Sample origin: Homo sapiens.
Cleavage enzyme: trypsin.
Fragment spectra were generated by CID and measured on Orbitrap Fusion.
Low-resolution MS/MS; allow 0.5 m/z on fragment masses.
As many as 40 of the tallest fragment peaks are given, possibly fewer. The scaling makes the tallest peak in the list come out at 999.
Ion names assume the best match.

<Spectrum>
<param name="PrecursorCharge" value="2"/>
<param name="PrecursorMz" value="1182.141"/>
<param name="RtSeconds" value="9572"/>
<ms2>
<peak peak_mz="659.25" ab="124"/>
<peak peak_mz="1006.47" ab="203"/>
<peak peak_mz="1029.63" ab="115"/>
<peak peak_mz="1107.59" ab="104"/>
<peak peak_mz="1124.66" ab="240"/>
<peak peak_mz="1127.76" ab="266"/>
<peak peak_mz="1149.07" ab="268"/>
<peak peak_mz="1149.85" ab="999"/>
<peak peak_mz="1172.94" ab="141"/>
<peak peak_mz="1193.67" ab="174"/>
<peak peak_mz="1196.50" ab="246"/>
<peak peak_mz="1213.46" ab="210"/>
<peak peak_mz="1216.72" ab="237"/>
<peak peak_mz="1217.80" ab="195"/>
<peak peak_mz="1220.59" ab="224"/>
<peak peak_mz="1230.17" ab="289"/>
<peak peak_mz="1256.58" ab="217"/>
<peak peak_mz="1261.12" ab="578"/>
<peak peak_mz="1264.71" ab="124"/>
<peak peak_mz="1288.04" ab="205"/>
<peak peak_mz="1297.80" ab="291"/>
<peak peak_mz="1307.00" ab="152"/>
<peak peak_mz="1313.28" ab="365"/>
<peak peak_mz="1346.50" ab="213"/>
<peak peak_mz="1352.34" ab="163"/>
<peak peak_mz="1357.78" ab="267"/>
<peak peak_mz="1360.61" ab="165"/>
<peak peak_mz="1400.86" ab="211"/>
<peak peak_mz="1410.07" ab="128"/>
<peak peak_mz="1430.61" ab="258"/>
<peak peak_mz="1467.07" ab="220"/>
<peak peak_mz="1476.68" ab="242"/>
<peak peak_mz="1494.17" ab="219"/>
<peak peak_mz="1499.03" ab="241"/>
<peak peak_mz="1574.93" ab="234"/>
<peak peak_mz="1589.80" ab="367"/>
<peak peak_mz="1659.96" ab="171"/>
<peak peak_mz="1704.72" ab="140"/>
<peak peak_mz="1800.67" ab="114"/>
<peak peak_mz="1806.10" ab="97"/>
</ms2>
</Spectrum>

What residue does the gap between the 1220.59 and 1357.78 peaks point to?
Observed difference: 137.19. Matching residue: histidine (H). Residue mass: 137.06.

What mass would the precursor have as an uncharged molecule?
2362.267 Da, which is the difference m/z − 1.00728 multiplied by 2.

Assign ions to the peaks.
y(9) 1107.59
y(10) 1220.59
y(11) 1357.78
y(14) 1704.72
b(4) 659.25
b(7) 1006.47
b(9) 1256.58
b(11) 1476.68
b(12) 1589.80
parent-H2O 2+ 1172.94

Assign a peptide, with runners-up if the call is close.
[TMT6plex]-EAQTSFLHLGYLPNQLFR 0.99

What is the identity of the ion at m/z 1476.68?
You are looking at b(11) at m/z 1476.68, which corresponds to the first 11 residues (EAQTSFLHLGY), charge 1+.

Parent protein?
ATP-dependent RNA helicase DDX1 (DDX1, Q92499), residues 721 to 738.

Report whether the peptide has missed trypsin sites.
Count: 0.

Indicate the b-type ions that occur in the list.
b4, b7, b9, b11 and b12.